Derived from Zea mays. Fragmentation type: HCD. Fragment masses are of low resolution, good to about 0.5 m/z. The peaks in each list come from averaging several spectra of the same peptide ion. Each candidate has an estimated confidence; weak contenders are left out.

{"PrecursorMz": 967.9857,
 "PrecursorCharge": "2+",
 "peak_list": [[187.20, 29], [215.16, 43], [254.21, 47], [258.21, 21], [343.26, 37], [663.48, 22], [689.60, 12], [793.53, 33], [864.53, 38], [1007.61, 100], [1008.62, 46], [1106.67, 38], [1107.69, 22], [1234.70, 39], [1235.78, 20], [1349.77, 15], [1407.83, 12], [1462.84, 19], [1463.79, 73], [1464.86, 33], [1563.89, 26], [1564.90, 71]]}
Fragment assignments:
ion	m/z
y7	793.53
y8 +A	864.53
y12	1234.70
y13 +D	1349.77
y15 +GG	1463.79
y16 +T	1564.90
b2 +LT	215.16
a2	187.20
a4	343.26
b3-H2O or y2-H2O	254.21
y12 M+1	1235.78
y15 M+1	1464.86
Best match: LTGVTGGDQ(deam)VAAAMGIYGPR
ID confidence: probable
PTMs: deamidation on Q9
Monoisotopic mass: 1933.9568 Da
Backbone bonds with an ion: 7 of 19